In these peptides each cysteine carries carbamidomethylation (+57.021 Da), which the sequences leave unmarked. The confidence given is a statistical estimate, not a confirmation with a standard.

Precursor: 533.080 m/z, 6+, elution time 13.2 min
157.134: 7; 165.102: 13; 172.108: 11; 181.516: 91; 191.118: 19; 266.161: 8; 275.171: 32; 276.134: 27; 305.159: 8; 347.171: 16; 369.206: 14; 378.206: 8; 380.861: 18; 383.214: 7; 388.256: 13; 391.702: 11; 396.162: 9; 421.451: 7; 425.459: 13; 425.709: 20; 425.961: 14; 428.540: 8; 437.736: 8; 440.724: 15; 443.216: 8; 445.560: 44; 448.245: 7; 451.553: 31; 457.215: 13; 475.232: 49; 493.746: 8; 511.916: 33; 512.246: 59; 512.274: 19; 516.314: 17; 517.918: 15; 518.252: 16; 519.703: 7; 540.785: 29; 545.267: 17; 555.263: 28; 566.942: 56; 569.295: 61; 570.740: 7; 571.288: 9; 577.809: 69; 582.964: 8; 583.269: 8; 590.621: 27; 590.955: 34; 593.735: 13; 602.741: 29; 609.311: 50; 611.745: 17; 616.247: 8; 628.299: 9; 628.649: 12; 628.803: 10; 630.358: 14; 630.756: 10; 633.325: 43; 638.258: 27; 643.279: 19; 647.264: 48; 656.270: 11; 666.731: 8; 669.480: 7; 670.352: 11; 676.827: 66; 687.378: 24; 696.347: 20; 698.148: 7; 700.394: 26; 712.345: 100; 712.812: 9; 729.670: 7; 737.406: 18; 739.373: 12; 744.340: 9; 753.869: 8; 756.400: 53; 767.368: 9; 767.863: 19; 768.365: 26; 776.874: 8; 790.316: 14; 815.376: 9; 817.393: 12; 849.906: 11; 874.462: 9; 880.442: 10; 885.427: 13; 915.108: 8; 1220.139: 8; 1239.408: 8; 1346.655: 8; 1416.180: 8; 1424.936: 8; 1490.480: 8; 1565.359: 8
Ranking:
  DRANGEM[Oxidation]M[Oxidation]TTTALAFQAPDEHHKPEHAR (very strong, 99%)
Intensity explained: 40% | Backbone bonds with an ion: 16 of 27 | Protein's organism: Chlamydomonas reinhardtii | Precursor neutral mass: 3192.436 Da | Order not fixed by the main ion series: D1-N4, G5-E6, M8-T9, T10-A12, E20-H21, P24-E25, H26-R28
Ions assigned: y(3) at 383.214, y(5) at 609.311, y(5)++ at 305.159, y(6) at 737.406, y(6)++ at 369.206, y(7) at 874.462, y(7)++ at 437.736, y(9)+++ at 380.861, y(10)++ at 628.299, y(11)++ at 676.827, y(11)+++ at 451.553, y(12)++ at 712.345, y(12)+++ at 475.232, y(13)+++ at 517.918, y(14)++ at 849.906, y(14)+++ at 566.942, y(15)++ at 885.427, y(15)+++ at 590.621, b(4) at 457.215, b(6) at 643.279, b(7) at 790.316, b(9)++ at 519.703, b(12)++ at 656.270, b(13)++ at 712.812, y(13)-H2O++ at 767.368, y(13)-NH3++ at 767.863, b(11)-H2O++ at 611.745, b(12)-H2O++ at 647.264, int(AFQ) at 347.171, int(PDEHH) at 616.247, int(PDEHHK) at 744.340, y(13)+++ isotope at 518.252, y(15)+++ isotope at 590.955, y(10)++ isotope at 628.803, y(13)-NH3++ isotope at 768.365

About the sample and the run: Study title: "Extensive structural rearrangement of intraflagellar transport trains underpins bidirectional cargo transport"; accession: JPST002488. The biological material was derived from Chlamydomonas reinhardtii. Recorded for this sample: strain: CC-4422 (dhc1b-3, mt+); genotype: dhc1b-3 temperature-sensitive dynein-2 heavy chain mutant; material: cilia; treatment: 34 °C for 10 hours, in situ DSSO cross-linking; medium: Tris-acetate-phosphate (TAP); extract: DSSO cross-linked peptides, size exclusion chromatography fraction; fraction: SEC B2. Proteins were proteolysed with trypsin. Measured on Orbitrap Eclipse.